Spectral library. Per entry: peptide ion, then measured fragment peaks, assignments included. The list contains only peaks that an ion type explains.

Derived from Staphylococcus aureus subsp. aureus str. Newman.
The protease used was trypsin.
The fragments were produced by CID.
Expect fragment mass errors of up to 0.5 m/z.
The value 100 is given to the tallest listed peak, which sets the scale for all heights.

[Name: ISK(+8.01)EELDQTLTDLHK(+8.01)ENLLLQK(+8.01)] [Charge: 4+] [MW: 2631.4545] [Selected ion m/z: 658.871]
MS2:
[509.40,9] y4
[526.98,8] b9++
[626.61,30] y10++
[642.60,15] y16+++
[683.89,13] y11++
[734.58,100] y12++
[790.89,56] y13++
[811.65,28] y20+++
[823.53,14] b7
[824.60,6] b7 iso1
[840.80,70] y21+++
[905.52,10] y15++
P(correct): 0.99

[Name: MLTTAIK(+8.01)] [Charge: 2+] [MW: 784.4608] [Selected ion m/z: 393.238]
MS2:
[217.13,35] a2
[245.10,24] b2
[384.27,79] precursor-H2O++
[440.32,4] y4
[524.41,2] y5-NH3
[541.42,100] y5
[636.37,4] y6-H2O
[654.52,30] y6
P(correct): 0.98